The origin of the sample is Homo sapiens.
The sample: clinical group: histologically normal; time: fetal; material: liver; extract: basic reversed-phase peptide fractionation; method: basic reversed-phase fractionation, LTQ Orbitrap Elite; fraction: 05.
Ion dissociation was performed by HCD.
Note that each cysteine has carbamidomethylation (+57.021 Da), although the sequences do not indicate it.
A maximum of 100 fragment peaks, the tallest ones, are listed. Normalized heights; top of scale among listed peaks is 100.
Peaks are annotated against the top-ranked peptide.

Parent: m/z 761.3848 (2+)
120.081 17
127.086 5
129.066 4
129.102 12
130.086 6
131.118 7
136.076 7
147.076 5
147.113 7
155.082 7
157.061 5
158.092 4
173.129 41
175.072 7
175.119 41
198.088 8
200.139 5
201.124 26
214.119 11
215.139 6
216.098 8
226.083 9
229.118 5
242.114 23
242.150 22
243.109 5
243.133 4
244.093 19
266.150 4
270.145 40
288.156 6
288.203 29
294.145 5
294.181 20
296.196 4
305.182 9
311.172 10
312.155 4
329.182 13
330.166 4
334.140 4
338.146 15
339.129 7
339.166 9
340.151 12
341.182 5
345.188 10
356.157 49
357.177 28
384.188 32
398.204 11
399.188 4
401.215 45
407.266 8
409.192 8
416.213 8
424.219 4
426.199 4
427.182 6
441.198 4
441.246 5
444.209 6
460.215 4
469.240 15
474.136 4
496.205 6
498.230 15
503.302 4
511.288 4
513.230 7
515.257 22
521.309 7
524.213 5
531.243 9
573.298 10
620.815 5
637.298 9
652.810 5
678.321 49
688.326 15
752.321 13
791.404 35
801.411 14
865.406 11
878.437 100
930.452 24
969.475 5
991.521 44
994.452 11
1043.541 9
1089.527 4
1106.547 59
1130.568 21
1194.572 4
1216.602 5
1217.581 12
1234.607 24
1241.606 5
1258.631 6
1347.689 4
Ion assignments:
y1	175.119
y3	401.215
y4	515.257
y5	678.321
y6	791.404
y7	878.437
y8	991.521
y9	1106.547
y10	1234.607
y11	1347.689
b2	175.072
b3	288.156
b4	416.213
b5	531.243
y1-NH3	158.092
y3-NH3	384.188
y4-NH3	498.230
y9-NH3	1089.527
y10-H2O	1216.602
y10-NH3	1217.581
b2-H2O	157.061
b3-H2O	270.145
b4-H2O	398.204
b4-NH3	399.188
b5-H2O	513.230
a2	147.076
SL-CO internal	173.129
SL internal	201.124
QD-CO internal	216.098
DL internal	229.118
LQ internal	242.150
QD internal	244.093
SLQ-H2O internal	311.172
SLQ internal	329.182
LQD internal	357.177
SLQD internal	444.209
immonium Y	136.076
Suggested sequence: SSLQDLSIYNPER
Assignment confidence: 99%
Not ruled out: n/a
Theoretical neutral mass: 1520.7471 Da